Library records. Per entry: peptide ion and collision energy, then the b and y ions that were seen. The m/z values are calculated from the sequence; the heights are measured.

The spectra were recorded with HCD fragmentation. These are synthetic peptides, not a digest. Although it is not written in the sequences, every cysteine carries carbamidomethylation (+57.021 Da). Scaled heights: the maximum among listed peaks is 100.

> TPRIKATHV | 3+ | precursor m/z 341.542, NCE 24
667.4250	2.0 <b(6)>
596.3879	1.0 <b(5)>
555.3250	3.0 <y(5)>
468.2929	3.0 <b(4)>
461.2851	100.0 <y(8) 2+>
453.2694	52.0 <b(8) 2+>
427.2299	19.0 <y(4)>
412.7587	8.0 <y(7) 2+>
356.1928	5.0 <y(3)>
355.2088	2.0 <b(3)>
334.2161	2.0 <b(6) 2+>
298.6976	4.0 <b(5) 2+>
278.1661	2.0 <y(5) 2+>
255.1452	7.0 <y(2)>
214.1186	2.0 <y(4) 2+>
118.0863	10.0 <y(1)>

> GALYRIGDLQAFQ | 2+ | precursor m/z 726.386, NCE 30
1305.6949	24.0 <b(12)>
1210.6215	3.0 <y(10)>
1158.6266	100.0 <b(11)>
1087.5895	55.0 <b(10)>
1047.5582	6.0 <y(9)>
959.5309	41.0 <b(9)>
846.4468	64.0 <b(8)>
731.4199	10.0 <b(7)>
674.3984	13.0 <b(6)>
653.3511	6.0 <b(12) 2+>
579.8170	47.0 <b(11) 2+>
561.3143	26.0 <b(5)>
544.2984	42.0 <b(10) 2+>
493.2405	2.0 <y(4)>
480.2691	25.0 <b(9) 2+>
423.7271	6.0 <b(8) 2+>
405.2133	3.0 <b(4)>
294.1448	19.0 <y(2)>
242.1499	26.0 <b(3)>
147.0764	37.0 <y(1)>
129.0659	36.0 <b(2)>

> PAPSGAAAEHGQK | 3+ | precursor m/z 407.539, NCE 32
955.4592	82.0 <y(10)>
868.4272	54.0 <y(9)>
811.4057	20.0 <y(8)>
740.3686	61.0 <y(7)>
669.3315	50.0 <y(6)>
598.2944	28.0 <y(5)>
562.2782	7.0 <y(12) 2+>
552.2776	8.0 <b(7)>
526.7596	54.0 <y(11) 2+>
481.2405	9.0 <b(6)>
478.2332	47.0 <y(10) 2+>
469.2518	57.0 <y(4)>
434.7172	26.0 <y(9) 2+>
406.2065	23.0 <y(8) 2+>
370.6879	28.0 <y(7) 2+>
335.1694	6.0 <y(6) 2+>
332.1928	40.0 <y(3)>
299.6508	5.0 <y(5) 2+>
169.0972	100.0 <b(2)>
147.1128	90.0 <y(1)>